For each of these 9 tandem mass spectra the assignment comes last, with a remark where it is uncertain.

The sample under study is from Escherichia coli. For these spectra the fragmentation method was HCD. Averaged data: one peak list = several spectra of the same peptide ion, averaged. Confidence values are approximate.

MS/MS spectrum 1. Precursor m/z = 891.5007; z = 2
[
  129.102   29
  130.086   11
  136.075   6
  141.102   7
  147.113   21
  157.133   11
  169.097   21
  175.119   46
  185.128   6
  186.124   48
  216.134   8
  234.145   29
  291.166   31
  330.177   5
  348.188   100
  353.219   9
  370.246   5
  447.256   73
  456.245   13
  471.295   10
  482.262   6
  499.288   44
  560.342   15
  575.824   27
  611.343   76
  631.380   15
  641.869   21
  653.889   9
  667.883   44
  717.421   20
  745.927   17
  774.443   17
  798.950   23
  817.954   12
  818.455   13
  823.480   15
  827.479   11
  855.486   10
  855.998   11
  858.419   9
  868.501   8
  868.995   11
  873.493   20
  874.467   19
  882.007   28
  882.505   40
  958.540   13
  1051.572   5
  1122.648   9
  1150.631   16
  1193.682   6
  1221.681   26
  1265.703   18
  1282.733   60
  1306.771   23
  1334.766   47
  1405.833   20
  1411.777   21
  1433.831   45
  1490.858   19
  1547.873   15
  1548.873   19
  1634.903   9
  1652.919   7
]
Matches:
  ALK(cm)EPARPMVAIVGGSK - 99%
Assignments:
[
  129.102   29 = y1-H2O+
  130.086   11 = y1-NH3+
  136.075   6 = ?
  141.102   7 = ?
  147.113   21 = y1+
  157.133   11 = a2+
  169.097   21 = ?
  175.119   46 = ?
  185.128   6 = b2+
  186.124   48 = ?
  216.134   8 = y2-H2O+
  234.145   29 = y2+
  291.166   31 = y3+
  330.177   5 = y4-H2O+
  348.188   100 = y4+
  353.219   9 = b3-H2O+
  370.246   5 = ?
  447.256   73 = y5+
  456.245   13 = ARPM internal
  471.295   10 = ?
  482.262   6 = b4-H2O+
  499.288   44 = ?
  560.342   15 = y6+
  575.824   27 = ?
  611.343   76 = ?
  631.380   15 = y7+
  641.869   21 = y13++
  653.889   9 = ?
  667.883   44 = ?
  717.421   20 = ?
  745.927   17 = ?
  774.443   17 = ?
  798.950   23 = ?
  817.954   12 = ?
  818.455   13 = b16++
  823.480   15 = ?
  827.479   11 = ?
  855.486   10 = ?
  855.998   11 = ?
  858.419   9 = ?
  868.501   8 = ?
  868.995   11 = ?
  873.493   20 = ?
  874.467   19 = ?
  882.007   28 = ?
  882.505   40 = prec-H2O++
  958.540   13 = y10+
  1051.572   5 = ?
  1122.648   9 = ?
  1150.631   16 = ?
  1193.682   6 = ?
  1221.681   26 = ?
  1265.703   18 = y13-NH3+
  1282.733   60 = y13+
  1306.771   23 = ?
  1334.766   47 = ?
  1405.833   20 = ?
  1411.777   21 = y14+
  1433.831   45 = ?
  1490.858   19 = ?
  1547.873   15 = ?
  1548.873   19 = b15+
  1634.903   9 = ?
  1652.919   7 = ?
]

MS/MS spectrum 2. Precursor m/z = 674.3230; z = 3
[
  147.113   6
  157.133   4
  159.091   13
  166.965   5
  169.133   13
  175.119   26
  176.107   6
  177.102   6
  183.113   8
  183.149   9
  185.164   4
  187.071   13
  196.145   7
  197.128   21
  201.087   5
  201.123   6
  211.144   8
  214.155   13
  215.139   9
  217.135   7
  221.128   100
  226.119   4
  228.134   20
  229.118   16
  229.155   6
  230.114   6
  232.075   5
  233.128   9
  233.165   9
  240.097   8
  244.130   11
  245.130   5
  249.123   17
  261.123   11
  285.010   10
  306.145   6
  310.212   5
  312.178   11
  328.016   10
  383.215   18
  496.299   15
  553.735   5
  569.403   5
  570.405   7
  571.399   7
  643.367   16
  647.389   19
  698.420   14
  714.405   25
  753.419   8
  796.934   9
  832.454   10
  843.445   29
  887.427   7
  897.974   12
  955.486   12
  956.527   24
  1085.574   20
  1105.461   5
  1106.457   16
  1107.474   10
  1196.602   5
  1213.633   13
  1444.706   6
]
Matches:
  TFGEAACQQELEAFLAHR - 99%
Assignments:
[
  147.113   6 = ?
  157.133   4 = ?
  159.091   13 = ?
  166.965   5 = ?
  169.133   13 = ?
  175.119   26 = y1+
  176.107   6 = ?
  177.102   6 = ?
  183.113   8 = ?
  183.149   9 = ?
  185.164   4 = ?
  187.071   13 = GE internal
  196.145   7 = ?
  197.128   21 = ?
  201.087   5 = EA internal
  201.123   6 = ?
  211.144   8 = ?
  214.155   13 = ?
  215.139   9 = ?
  217.135   7 = ?
  221.128   100 = a2+
  226.119   4 = ?
  228.134   20 = ?
  229.118   16 = ?
  229.155   6 = ?
  230.114   6 = ?
  232.075   5 = CQ internal
  233.128   9 = ?
  233.165   9 = ?
  240.097   8 = ?
  244.130   11 = ?
  245.130   5 = ?
  249.123   17 = b2+
  261.123   11 = ?
  285.010   10 = ?
  306.145   6 = b3+
  310.212   5 = ?
  312.178   11 = y2+
  328.016   10 = ?
  383.215   18 = y3+
  496.299   15 = y4+
  553.735   5 = ?
  569.403   5 = ?
  570.405   7 = ?
  571.399   7 = ?
  643.367   16 = y5+
  647.389   19 = ?
  698.420   14 = ?
  714.405   25 = y6+
  753.419   8 = ?
  796.934   9 = ?
  832.454   10 = ?
  843.445   29 = y7+
  887.427   7 = ?
  897.974   12 = ?
  955.486   12 = ?
  956.527   24 = y8+
  1085.574   20 = y9+
  1105.461   5 = ?
  1106.457   16 = ?
  1107.474   10 = ?
  1196.602   5 = y10-NH3+
  1213.633   13 = y10+
  1444.706   6 = y12+
]

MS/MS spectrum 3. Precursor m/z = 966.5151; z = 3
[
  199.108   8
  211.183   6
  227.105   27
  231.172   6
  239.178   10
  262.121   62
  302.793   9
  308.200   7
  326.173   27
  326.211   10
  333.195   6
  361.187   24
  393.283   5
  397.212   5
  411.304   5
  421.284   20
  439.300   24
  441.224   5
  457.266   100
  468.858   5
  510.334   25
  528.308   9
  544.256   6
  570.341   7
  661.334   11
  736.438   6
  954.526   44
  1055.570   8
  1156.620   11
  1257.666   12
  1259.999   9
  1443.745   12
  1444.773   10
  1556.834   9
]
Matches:
  (carb)-FAVSNVNGPISLVIWTTTPWTLPANR - 90%
Assignments:
[
  199.108   8 = TP internal
  211.183   6 = ?
  227.105   27 = ?
  231.172   6 = ?
  239.178   10 = ?
  262.121   62 = b2+
  302.793   9 = ?
  308.200   7 = ?
  326.173   27 = ?
  326.211   10 = ?
  333.195   6 = a3+
  361.187   24 = b3+
  393.283   5 = ?
  397.212   5 = ?
  411.304   5 = ?
  421.284   20 = ?
  439.300   24 = ?
  441.224   5 = ?
  457.266   100 = ?
  468.858   5 = ?
  510.334   25 = PISLV internal
  528.308   9 = ?
  544.256   6 = b5-H2O+
  570.341   7 = y5+
  661.334   11 = b6+
  736.438   6 = ?
  954.526   44 = y8+
  1055.570   8 = y9+
  1156.620   11 = y10+
  1257.666   12 = y11+
  1259.999   9 = ?
  1443.745   12 = y12+
  1444.773   10 = y12+ iso1
  1556.834   9 = y13+
]

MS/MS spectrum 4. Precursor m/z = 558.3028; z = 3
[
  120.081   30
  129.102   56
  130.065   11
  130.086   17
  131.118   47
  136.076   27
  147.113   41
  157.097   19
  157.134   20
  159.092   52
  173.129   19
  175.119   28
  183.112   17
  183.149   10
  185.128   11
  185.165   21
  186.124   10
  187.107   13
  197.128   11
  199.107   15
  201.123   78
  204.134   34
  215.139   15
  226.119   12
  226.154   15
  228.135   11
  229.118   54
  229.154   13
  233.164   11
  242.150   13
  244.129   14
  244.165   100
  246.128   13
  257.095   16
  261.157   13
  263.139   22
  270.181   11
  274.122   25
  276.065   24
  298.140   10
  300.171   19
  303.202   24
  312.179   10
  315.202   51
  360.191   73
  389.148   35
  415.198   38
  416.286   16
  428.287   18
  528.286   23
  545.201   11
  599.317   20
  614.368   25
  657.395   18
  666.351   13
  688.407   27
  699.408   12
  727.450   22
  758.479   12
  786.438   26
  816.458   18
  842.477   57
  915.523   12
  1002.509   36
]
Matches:
  GVLPTCQDTGTAIIVGK - 90%
Assignments:
[
  120.081   30 = ?
  129.102   56 = a2+
  130.065   11 = ?
  130.086   17 = y1-NH3+
  131.118   47 = ?
  136.076   27 = ?
  147.113   41 = y1+
  157.097   19 = b2+
  157.134   20 = ?
  159.092   52 = ?
  173.129   19 = ?
  175.119   28 = ?
  183.112   17 = ?
  183.149   10 = ?
  185.128   11 = ?
  185.165   21 = ?
  186.124   10 = y2-H2O+
  187.107   13 = y2-NH3+
  197.128   11 = ?
  199.107   15 = ?
  201.123   78 = ?
  204.134   34 = y2+
  215.139   15 = ?
  226.119   12 = ?
  226.154   15 = ?
  228.135   11 = ?
  229.118   54 = ?
  229.154   13 = ?
  233.164   11 = ?
  242.150   13 = ?
  244.129   14 = ?
  244.165   100 = ?
  246.128   13 = ?
  257.095   16 = ?
  261.157   13 = ?
  263.139   22 = ?
  270.181   11 = b3+
  274.122   25 = ?
  276.065   24 = ?
  298.140   10 = ?
  300.171   19 = ?
  303.202   24 = y3+
  312.179   10 = ?
  315.202   51 = ?
  360.191   73 = ?
  389.148   35 = ?
  415.198   38 = ?
  416.286   16 = y4+
  428.287   18 = ?
  528.286   23 = ?
  545.201   11 = ?
  599.317   20 = ?
  614.368   25 = ?
  657.395   18 = ?
  666.351   13 = ?
  688.407   27 = ?
  699.408   12 = ?
  727.450   22 = ?
  758.479   12 = y8+
  786.438   26 = ?
  816.458   18 = ?
  842.477   57 = ?
  915.523   12 = ?
  1002.509   36 = ?
]

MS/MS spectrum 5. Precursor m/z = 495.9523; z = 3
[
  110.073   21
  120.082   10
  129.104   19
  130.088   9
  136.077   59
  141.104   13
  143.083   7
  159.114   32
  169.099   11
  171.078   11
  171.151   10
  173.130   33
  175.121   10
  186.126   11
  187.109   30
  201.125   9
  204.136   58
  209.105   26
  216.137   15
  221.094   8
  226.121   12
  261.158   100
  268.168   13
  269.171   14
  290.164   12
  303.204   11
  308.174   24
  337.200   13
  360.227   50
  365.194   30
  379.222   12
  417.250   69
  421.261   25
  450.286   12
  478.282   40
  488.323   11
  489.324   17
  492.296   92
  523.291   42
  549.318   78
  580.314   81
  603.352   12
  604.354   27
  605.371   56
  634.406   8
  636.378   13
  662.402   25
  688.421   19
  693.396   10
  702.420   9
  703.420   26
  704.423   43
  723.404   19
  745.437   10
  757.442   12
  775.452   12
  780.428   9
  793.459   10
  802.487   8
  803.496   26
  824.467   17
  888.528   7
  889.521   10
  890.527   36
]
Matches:
  HAVIALTSIYGVGK(cam) - 55%
  (cam)-HAVIALTSIYGVGK - 30%
  H(cam)AVIALTSIYGVGK - 15%
Assignments for the leading candidate:
[
  110.073   21 = imm(H)
  120.082   10 = ?
  129.104   19 = ?
  130.088   9 = ?
  136.077   59 = imm(Y)
  141.104   13 = ?
  143.083   7 = ?
  159.114   32 = ?
  169.099   11 = ?
  171.078   11 = ?
  171.151   10 = ?
  173.130   33 = SI-CO internal
  175.121   10 = ?
  186.126   11 = y1-H2O+
  187.109   30 = y1-NH3+
  201.125   9 = SI internal
  204.136   58 = y1+
  209.105   26 = b2+
  216.137   15 = ?
  221.094   8 = YG internal
  226.121   12 = ?
  261.158   100 = y2+
  268.168   13 = ?
  269.171   14 = ?
  290.164   12 = b3-H2O+
  303.204   11 = ?
  308.174   24 = b3+
  337.200   13 = ?
  360.227   50 = y3+
  365.194   30 = ?
  379.222   12 = ?
  417.250   69 = y4+
  421.261   25 = b4+
  450.286   12 = ?
  478.282   40 = ?
  488.323   11 = ?
  489.324   17 = ?
  492.296   92 = b5+
  523.291   42 = ?
  549.318   78 = ?
  580.314   81 = y5+
  603.352   12 = ?
  604.354   27 = b12-H2O++
  605.371   56 = ?
  634.406   8 = ?
  636.378   13 = ?
  662.402   25 = ?
  688.421   19 = b7-H2O+
  693.396   10 = y6+
  702.420   9 = ?
  703.420   26 = ?
  704.423   43 = ?
  723.404   19 = ?
  745.437   10 = ?
  757.442   12 = ?
  775.452   12 = b8-H2O+
  780.428   9 = y7+
  793.459   10 = b8+
  802.487   8 = ?
  803.496   26 = ?
  824.467   17 = ?
  888.528   7 = ?
  889.521   10 = ?
  890.527   36 = ?
]

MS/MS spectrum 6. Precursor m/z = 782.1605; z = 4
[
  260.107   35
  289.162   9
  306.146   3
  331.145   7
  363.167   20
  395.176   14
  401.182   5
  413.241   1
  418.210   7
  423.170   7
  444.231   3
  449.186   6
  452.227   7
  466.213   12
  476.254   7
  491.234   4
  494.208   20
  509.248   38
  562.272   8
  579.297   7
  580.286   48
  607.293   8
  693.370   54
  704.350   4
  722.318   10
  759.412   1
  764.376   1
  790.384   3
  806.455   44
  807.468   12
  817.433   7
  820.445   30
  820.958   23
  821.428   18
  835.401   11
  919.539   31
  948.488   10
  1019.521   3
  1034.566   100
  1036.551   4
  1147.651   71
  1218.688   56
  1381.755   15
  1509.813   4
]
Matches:
  GGSPVPYDRILASRM(ox)GAYAIDLLLAGYGGR - 85%
  something unlisted - 15%
Assignments:
[
  260.107   35 = ?
  289.162   9 = y3+
  306.146   3 = AYA internal
  331.145   7 = ?
  363.167   20 = GAYA internal
  395.176   14 = ?
  401.182   5 = ?
  413.241   1 = AIDL internal
  418.210   7 = ?
  423.170   7 = ?
  444.231   3 = ?
  449.186   6 = ?
  452.227   7 = y4+
  466.213   12 = ?
  476.254   7 = ?
  491.234   4 = ?
  494.208   20 = ?
  509.248   38 = y5+
  562.272   8 = ?
  579.297   7 = ?
  580.286   48 = y6+
  607.293   8 = ?
  693.370   54 = y7+
  704.350   4 = ?
  722.318   10 = ?
  759.412   1 = ?
  764.376   1 = ?
  790.384   3 = ?
  806.455   44 = y8+
  807.468   12 = y8+ iso1
  817.433   7 = ?
  820.445   30 = ?
  820.958   23 = ?
  821.428   18 = ?
  835.401   11 = ?
  919.539   31 = y9+
  948.488   10 = ?
  1019.521   3 = ?
  1034.566   100 = y10+
  1036.551   4 = ?
  1147.651   71 = y11+
  1218.688   56 = y12+
  1381.755   15 = y13+
  1509.813   4 = y15+
]

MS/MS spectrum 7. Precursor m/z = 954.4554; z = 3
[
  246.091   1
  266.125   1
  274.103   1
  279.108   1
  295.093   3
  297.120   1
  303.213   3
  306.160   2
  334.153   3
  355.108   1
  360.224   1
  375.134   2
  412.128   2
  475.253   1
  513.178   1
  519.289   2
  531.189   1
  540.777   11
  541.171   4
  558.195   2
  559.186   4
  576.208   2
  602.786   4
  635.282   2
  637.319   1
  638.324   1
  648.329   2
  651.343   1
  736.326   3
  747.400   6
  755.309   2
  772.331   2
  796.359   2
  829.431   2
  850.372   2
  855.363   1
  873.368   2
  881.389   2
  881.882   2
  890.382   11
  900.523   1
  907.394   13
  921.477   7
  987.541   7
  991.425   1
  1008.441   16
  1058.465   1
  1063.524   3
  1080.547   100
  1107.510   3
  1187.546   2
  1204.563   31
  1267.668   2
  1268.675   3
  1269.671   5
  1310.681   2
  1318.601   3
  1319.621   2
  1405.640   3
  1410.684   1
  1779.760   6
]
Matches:
  (cam)-GIPADKISARGM(ox)GESNPVTGNTC(cam)DNVK - 75%
  GIPADK(cam)ISARGM(ox)GESNPVTGNTC(cam)DNVK - 5%
  something unlisted - 20%
Assignments for the leading candidate:
[
  246.091   1 = ?
  266.125   1 = ?
  274.103   1 = GES internal
  279.108   1 = ?
  295.093   3 = ?
  297.120   1 = ?
  303.213   3 = ?
  306.160   2 = ?
  334.153   3 = ?
  355.108   1 = ?
  360.224   1 = y3+
  375.134   2 = ?
  412.128   2 = ?
  475.253   1 = y4+
  513.178   1 = ?
  519.289   2 = ?
  531.189   1 = ?
  540.777   11 = ?
  541.171   4 = ?
  558.195   2 = ?
  559.186   4 = ?
  576.208   2 = ?
  602.786   4 = y11++
  635.282   2 = y5+
  637.319   1 = ?
  638.324   1 = ?
  648.329   2 = ?
  651.343   1 = ?
  736.326   3 = y6+
  747.400   6 = ?
  755.309   2 = ?
  772.331   2 = ?
  796.359   2 = y15++
  829.431   2 = ?
  850.372   2 = y7+
  855.363   1 = ?
  873.368   2 = ?
  881.389   2 = ?
  881.882   2 = ?
  890.382   11 = ?
  900.523   1 = ?
  907.394   13 = y8+
  921.477   7 = ?
  987.541   7 = ?
  991.425   1 = ?
  1008.441   16 = y9+
  1058.465   1 = ?
  1063.524   3 = b21++
  1080.547   100 = ?
  1107.510   3 = y10+
  1187.546   2 = y11-NH3+
  1204.563   31 = y11+
  1267.668   2 = ?
  1268.675   3 = ?
  1269.671   5 = ?
  1310.681   2 = ?
  1318.601   3 = y12+
  1319.621   2 = y12+ iso1
  1405.640   3 = y13+
  1410.684   1 = ?
  1779.760   6 = ?
]

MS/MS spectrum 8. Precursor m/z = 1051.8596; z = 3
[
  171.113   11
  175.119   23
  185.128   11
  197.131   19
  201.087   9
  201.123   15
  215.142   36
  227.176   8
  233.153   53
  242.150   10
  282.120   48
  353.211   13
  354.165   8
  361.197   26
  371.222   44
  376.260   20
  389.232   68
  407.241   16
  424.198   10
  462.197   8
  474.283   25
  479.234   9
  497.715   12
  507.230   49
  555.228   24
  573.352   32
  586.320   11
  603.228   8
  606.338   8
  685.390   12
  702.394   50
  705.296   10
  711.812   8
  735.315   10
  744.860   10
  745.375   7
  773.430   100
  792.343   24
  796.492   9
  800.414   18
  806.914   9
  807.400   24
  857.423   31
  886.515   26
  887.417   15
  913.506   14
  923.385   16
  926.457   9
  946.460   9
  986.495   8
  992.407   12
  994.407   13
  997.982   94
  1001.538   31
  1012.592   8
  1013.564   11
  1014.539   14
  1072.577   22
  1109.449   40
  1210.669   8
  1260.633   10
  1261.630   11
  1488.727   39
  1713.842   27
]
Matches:
  ALSM(ox)DAVQKAKSGHPGAPMGMADIAEVLWR - 90%
Assignments:
[
  171.113   11 = AV internal
  175.119   23 = y1+
  185.128   11 = b2+
  197.131   19 = ?
  201.087   9 = AE internal
  201.123   15 = LS internal
  215.142   36 = ?
  227.176   8 = ?
  233.153   53 = ?
  242.150   10 = ?
  282.120   48 = SGH internal
  353.211   13 = ?
  354.165   8 = ?
  361.197   26 = y2+
  371.222   44 = ?
  376.260   20 = ?
  389.232   68 = ?
  407.241   16 = ?
  424.198   10 = ?
  462.197   8 = ?
  474.283   25 = y3+
  479.234   9 = ?
  497.715   12 = ?
  507.230   49 = ?
  555.228   24 = ?
  573.352   32 = y4+
  586.320   11 = ?
  603.228   8 = PMGMAD internal
  606.338   8 = ?
  685.390   12 = ?
  702.394   50 = y5+
  705.296   10 = ?
  711.812   8 = ?
  735.315   10 = ?
  744.860   10 = y13++
  745.375   7 = ?
  773.430   100 = y6+
  792.343   24 = ?
  796.492   9 = ?
  800.414   18 = ?
  806.914   9 = ?
  807.400   24 = ?
  857.423   31 = y16++
  886.515   26 = y7+
  887.417   15 = ?
  913.506   14 = ?
  923.385   16 = ?
  926.457   9 = ?
  946.460   9 = ?
  986.495   8 = ?
  992.407   12 = ?
  994.407   13 = ?
  997.982   94 = y19++
  1001.538   31 = y8+
  1012.592   8 = ?
  1013.564   11 = ?
  1014.539   14 = ?
  1072.577   22 = y9+
  1109.449   40 = ?
  1210.669   8 = ?
  1260.633   10 = y11+
  1261.630   11 = y11+ iso1
  1488.727   39 = y13+
  1713.842   27 = y16+
]

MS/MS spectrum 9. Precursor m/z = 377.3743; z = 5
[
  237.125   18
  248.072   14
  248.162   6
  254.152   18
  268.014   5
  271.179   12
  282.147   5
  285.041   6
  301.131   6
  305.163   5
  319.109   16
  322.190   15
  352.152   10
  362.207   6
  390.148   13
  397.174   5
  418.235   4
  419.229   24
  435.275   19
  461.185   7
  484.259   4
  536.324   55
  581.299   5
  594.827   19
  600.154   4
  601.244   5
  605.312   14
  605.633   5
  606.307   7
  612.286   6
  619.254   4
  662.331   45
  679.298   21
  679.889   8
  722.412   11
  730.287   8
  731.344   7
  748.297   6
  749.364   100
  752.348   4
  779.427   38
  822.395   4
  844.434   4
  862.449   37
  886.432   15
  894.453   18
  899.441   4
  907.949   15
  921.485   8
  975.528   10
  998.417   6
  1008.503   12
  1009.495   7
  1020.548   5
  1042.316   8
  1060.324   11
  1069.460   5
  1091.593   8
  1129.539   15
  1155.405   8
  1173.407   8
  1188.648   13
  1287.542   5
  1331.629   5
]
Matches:
  SC(cam)AAAGTEC(cam)LISGWGNTK - 99%
Assignments:
[
  237.125   18 = ?
  248.072   14 = b2+
  248.162   6 = y2+
  254.152   18 = ?
  268.014   5 = ?
  271.179   12 = ?
  282.147   5 = ?
  285.041   6 = ?
  301.131   6 = GWG internal
  305.163   5 = ?
  319.109   16 = b3+
  322.190   15 = ?
  352.152   10 = ?
  362.207   6 = y3+
  390.148   13 = b4+
  397.174   5 = ?
  418.235   4 = ?
  419.229   24 = y4+
  435.275   19 = ?
  461.185   7 = b5+
  484.259   4 = ?
  536.324   55 = ?
  581.299   5 = ?
  594.827   19 = ?
  600.154   4 = ?
  601.244   5 = b7-H2O+
  605.312   14 = y5+
  605.633   5 = ?
  606.307   7 = y5+ iso1
  612.286   6 = ?
  619.254   4 = b7+
  662.331   45 = y6+
  679.298   21 = ?
  679.889   8 = ?
  722.412   11 = ?
  730.287   8 = b8-H2O+
  731.344   7 = ?
  748.297   6 = b8+
  749.364   100 = y7+
  752.348   4 = ?
  779.427   38 = ?
  822.395   4 = ?
  844.434   4 = y8-H2O+
  862.449   37 = y8+
  886.432   15 = ?
  894.453   18 = ?
  899.441   4 = ?
  907.949   15 = ?
  921.485   8 = ?
  975.528   10 = y9+
  998.417   6 = ?
  1008.503   12 = ?
  1009.495   7 = ?
  1020.548   5 = ?
  1042.316   8 = ?
  1060.324   11 = ?
  1069.460   5 = ?
  1091.593   8 = ?
  1129.539   15 = ?
  1155.405   8 = ?
  1173.407   8 = ?
  1188.648   13 = ?
  1287.542   5 = ?
  1331.629   5 = ?
]